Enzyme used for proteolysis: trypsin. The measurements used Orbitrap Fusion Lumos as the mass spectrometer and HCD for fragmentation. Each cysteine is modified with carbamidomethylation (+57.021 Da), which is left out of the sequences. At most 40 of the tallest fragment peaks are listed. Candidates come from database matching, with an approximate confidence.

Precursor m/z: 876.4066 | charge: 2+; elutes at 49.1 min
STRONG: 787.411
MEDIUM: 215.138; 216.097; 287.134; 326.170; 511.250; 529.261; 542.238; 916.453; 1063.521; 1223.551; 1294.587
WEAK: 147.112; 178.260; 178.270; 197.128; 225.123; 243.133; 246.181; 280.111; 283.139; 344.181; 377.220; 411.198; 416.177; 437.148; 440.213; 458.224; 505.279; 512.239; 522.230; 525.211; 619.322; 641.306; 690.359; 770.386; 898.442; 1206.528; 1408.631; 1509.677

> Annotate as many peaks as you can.
- y1 +K, 147.112
- y2 +V, 246.181
- y3 +M, 377.220
- y4 +Q, 505.279
- y5 +N, 619.322
- y6 +A, 690.359
- y7 +P, 787.411
- y8 +E, 916.453
- y9 +F, 1063.521
- y10 +C, 1223.551
- y11 +A, 1294.587
- y12 +N, 1408.631
- y13 +T, 1509.677
- b2 +EI, 243.133
- b3 +T, 344.181
- b4 +N, 458.224
- b5 +A, 529.261
- y7-NH3, 770.386
- y8-H2O, 898.442
- y10-NH3, 1206.528
- b2-H2O, 225.123
- b3-H2O, 326.170
- b4-H2O, 440.213
- b5-H2O, 511.250
- b5-NH3, 512.239
- a2, 215.138
- internal TN, 216.097
- internal PAN, 283.139
- internal TNA, 287.134
- internal PANQ, 411.198
- internal CFE, 437.148
- internal PANQM, 542.238
- internal PANQMV, 641.306

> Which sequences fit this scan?
- EITNACFEPANQMVK (0.99)

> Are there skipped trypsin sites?
There are none.